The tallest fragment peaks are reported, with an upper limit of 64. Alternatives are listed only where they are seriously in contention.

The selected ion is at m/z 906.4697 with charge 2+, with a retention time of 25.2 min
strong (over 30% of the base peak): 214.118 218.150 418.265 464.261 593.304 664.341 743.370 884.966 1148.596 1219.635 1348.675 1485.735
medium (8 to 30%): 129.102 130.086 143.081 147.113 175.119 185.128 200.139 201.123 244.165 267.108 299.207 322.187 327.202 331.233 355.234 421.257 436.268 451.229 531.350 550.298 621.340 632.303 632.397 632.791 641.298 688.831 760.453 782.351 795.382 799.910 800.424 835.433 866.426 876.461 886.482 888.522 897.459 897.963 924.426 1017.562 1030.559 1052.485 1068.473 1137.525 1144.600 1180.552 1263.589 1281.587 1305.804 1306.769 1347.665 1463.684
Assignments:
- 129.102: y1-18
- 130.086: y1-17
- 143.081: b1
- 147.113: y1
- 185.128: int(AI)
- 200.139: y2-18
- 201.123: y2-17
- 214.118: b2
- 218.150: y2
- 267.108: int(HE)
- 299.207: a3
- 322.187: int(AIH)
- 327.202: b3
- 331.233: y3
- 418.265: y4
- 436.268: a4
- 451.229: int(AIHE)
- 464.261: b4
- 531.350: y5
- 593.304: b5
- 632.397: y6
- 641.298: b11(2+)
- 664.341: b6
- 688.831: b12-18(2+)
- 743.370: y13(2+)
- 760.453: y7
- 795.382: b7
- 799.910: y14(2+)
- 835.433: y15(2+)
- 888.522: y8
- 897.459: precursor-18(2+)
- 897.963: precursor-17(2+)
- 924.426: b8
- 1017.562: y9
- 1052.485: b9
- 1148.596: y10
- 1219.635: y11
- 1263.589: b11-18
- 1281.587: b11
- 1348.675: y12
- 1463.684: b13-18
- 1485.735: y13
Leading candidate: (+43.01)-VAIHEAMEQQTISIAK
P(correct): 0.99
PTMs: carbamylation on the N-terminus
Chemical formula: C77H130N22O26S
Theoretical neutral mass: 1810.9247 Da
Matched intensity: 77%
Protein's organism: Homo sapiens
Order not shown by the fragments: none

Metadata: Sample: Homo sapiens. Sample conditions: run type: fraction series; strain: HEK293; material: cells; fraction: 06. Protease for the digest: trypsin. Ions fragmented via HCD.